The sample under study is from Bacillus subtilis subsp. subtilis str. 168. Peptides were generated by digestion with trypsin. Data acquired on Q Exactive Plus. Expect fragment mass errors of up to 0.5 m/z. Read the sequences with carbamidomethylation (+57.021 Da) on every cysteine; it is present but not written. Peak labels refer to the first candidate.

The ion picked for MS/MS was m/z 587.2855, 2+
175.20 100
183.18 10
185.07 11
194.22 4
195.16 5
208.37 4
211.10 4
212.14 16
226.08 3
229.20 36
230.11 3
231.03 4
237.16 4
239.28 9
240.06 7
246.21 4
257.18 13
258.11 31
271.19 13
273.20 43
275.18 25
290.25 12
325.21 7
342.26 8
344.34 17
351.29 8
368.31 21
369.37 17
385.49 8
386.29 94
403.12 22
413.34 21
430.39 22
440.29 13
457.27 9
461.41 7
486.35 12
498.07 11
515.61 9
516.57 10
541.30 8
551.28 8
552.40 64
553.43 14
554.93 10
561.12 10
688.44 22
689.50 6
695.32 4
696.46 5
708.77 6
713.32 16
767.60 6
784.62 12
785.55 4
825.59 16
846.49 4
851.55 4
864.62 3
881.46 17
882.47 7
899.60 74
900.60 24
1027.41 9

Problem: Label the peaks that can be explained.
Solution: 899.60 = b9, 275.18 = y2, 900.60 = b9+i, 688.44 = y6, 413.34 = y7^2, 881.46 = b9-H2O, 713.32 = b7, 825.59 = y7, 257.18 = y2-H2O, 486.35 = b5, 784.62 = b8, 515.61 = y9^2, 1027.41 = b10, 461.41 = y4, 689.50 = y6+i, 767.60 = b8-NH3, 696.46 = b7-NH3, 695.32 = b7-H2O, 785.55 = b8+i

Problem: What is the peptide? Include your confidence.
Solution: {"GSGFHNIADQK": "99%"}

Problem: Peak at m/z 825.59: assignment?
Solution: The m/z 825.59 peak is y7, meaning the last 7 residues (HNIADQK), charge 1+.